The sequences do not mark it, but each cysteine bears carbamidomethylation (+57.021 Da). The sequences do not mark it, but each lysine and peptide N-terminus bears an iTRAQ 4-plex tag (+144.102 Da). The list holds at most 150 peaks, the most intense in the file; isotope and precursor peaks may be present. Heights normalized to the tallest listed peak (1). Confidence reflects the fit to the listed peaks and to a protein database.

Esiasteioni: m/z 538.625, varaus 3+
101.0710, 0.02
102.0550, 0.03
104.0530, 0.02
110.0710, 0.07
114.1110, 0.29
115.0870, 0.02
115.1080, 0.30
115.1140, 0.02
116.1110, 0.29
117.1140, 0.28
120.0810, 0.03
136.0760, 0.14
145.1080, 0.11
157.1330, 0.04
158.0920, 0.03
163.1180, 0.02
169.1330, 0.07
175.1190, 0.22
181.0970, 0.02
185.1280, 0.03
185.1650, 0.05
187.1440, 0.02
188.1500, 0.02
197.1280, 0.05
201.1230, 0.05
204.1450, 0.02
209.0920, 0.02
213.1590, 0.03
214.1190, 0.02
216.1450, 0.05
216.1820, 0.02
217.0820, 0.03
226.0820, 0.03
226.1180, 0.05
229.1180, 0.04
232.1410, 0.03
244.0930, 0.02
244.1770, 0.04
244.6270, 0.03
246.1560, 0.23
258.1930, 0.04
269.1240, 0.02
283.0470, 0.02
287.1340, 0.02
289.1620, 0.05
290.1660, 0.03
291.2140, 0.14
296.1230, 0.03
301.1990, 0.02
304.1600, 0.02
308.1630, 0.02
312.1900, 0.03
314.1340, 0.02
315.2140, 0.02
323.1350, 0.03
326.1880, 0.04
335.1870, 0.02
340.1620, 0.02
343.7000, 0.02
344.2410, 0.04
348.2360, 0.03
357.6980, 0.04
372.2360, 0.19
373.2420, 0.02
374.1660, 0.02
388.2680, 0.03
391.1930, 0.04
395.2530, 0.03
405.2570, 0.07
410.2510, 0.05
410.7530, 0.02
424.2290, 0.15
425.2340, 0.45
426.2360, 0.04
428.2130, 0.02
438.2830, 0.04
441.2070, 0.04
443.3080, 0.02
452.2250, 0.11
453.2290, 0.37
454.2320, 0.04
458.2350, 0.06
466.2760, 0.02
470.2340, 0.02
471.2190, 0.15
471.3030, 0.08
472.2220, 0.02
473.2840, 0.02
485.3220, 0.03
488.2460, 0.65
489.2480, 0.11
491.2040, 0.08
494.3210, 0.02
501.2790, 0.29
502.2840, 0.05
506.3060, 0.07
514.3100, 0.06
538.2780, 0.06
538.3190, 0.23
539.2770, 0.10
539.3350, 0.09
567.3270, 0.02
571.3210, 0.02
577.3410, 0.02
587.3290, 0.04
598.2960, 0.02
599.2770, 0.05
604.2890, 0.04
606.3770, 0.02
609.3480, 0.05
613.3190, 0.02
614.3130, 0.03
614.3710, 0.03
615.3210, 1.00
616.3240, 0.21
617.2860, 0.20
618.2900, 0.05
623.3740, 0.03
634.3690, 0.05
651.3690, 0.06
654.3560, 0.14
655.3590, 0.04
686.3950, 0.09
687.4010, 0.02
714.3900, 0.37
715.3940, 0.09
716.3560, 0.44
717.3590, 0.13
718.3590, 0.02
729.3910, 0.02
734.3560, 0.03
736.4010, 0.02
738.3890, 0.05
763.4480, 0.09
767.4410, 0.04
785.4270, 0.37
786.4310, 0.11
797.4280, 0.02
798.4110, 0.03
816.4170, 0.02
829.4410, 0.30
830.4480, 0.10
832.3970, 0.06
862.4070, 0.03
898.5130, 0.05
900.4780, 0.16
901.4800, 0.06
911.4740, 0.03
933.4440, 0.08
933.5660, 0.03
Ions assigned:
y1 +R 175.1190
y2 +E 304.1600
y3 +S 391.1930
y4 +P 488.2460
y4(2+) 244.6270
y5 +E 617.2860
y6 +V 716.3560
y7 +I 829.4410
y8 +A 900.4780
b1 +V 244.1770
b2 +G 301.1990
b3 +A 372.2360
b4 +E 501.2790
b5 +N 615.3210
b6 +V 714.3900
b7 +A 785.4270
b8 +I 898.5130
y1-NH3 158.0920
y2-NH3 287.1340
y3-NH3 374.1660
y4-H2O 470.2340
y4-NH3 471.2190
y5-H2O 599.2770
b5-NH3 598.2960
a1 216.1820
a3 344.2410
a4 473.2840
a5 587.3290
a6 686.3950
int AI-CO 157.1330
int AI 185.1280
int IV-CO 185.1650
int VE-CO 201.1230
int IV 213.1590
int NV 214.1190
int SE 217.0820
int EN-H2O 226.0820
int VE 229.1180
int EN 244.0930
int EPS-H2O 296.1230
int EPS 314.1340
immonium E 102.0550
cleaved tag 145.1080
tag reporter 114.1110
tag reporter 115.1080
tag reporter 115.1140
tag reporter 116.1110
tag reporter 117.1140
b3 isotope 373.2420
y4-NH3 isotope 472.2220
y4 isotope 489.2480
b4 isotope 502.2840
b5 isotope 616.3240
y5 isotope 618.2900
a6 isotope 687.4010
b6 isotope 715.3940
y6 isotope 717.3590
y6 2nd isotope 718.3590
b7 isotope 786.4310
y7 isotope 830.4480
y8 isotope 901.4800
ID: VGAENVAIVEPSER
P(correct): 0.99
Lower-ranked matches: none in contention
Formula: C66[13C]3H116N19[15N]O24
Calculated monoisotopic mass: 1612.8542 Da
Intensity explained: 60%
Bonds covered: 13 of 13
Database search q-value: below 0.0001
Protein: Sulfide:quinone oxidoreductase, mitochondrial (Sqor, Q9R112)
Position in protein: 66-79
Organism: Mus musculus

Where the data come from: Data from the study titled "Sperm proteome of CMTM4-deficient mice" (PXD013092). The sample was taken from Mus musculus. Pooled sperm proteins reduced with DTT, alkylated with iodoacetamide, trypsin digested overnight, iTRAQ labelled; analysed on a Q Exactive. Sample details: material: sperm; itraq mix: Cmtm4 knockout and wild type. Protease used: trypsin. Instrument used: Q Exactive.